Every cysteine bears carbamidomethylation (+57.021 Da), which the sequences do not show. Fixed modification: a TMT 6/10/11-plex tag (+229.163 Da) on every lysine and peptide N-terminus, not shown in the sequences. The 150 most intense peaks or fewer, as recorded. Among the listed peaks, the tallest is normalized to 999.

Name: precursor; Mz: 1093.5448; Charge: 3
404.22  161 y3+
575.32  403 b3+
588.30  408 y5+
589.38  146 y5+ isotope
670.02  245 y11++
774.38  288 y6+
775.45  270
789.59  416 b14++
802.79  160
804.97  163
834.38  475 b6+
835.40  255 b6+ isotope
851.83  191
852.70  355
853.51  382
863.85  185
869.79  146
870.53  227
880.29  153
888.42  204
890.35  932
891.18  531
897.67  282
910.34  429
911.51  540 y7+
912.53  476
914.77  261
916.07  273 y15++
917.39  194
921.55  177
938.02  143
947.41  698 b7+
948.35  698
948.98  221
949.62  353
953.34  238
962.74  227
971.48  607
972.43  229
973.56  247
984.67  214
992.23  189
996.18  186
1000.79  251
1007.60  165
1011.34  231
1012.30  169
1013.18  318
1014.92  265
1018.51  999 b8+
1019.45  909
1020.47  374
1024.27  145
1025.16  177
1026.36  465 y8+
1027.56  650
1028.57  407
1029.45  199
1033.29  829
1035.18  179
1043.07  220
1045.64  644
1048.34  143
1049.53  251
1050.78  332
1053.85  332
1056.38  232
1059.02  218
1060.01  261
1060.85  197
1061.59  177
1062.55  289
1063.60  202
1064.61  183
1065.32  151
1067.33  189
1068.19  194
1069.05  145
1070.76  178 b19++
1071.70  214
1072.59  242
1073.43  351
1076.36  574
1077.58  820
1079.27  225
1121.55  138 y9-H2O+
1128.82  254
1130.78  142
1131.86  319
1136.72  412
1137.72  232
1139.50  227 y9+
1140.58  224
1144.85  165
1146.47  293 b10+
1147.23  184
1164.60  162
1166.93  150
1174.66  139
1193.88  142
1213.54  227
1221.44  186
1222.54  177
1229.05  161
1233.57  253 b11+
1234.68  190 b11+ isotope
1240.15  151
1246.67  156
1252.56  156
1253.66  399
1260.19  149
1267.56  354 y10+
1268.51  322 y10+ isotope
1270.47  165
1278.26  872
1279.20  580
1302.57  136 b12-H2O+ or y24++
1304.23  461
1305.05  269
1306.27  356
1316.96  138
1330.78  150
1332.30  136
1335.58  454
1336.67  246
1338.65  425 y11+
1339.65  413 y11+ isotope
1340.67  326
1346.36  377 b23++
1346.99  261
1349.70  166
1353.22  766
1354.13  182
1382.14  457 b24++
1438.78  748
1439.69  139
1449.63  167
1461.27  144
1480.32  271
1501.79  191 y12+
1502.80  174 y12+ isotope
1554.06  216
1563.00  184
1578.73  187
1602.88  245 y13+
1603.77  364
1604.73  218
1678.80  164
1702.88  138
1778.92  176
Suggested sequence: ETDTSALAAGSSQEVTYAQLDHWALTQR
Est. probability: 0.99
Other candidates: none found
PTMs: only the fixed ones; Monoisotopic mass: 3277.6054 Da; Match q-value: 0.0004; Protein: Leukocyte-associated immunoglobulin-like receptor 1 (LAIR1, Q6GTX8); Organism: Homo sapiens; Observed mass: 3277.613 Da; Order taken from the database: E1-D3, T4-A6, A9-G10, S12-Q13, T26-R28

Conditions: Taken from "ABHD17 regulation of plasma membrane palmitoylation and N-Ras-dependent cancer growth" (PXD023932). Organism(s): Homo sapiens. Experimental condition: strain: OCI-AML3; material: cells. Proteins were cut into peptides with trypsin. The method of fragmentation was CID. The fragment scans are low resolution (about ±0.5 m/z).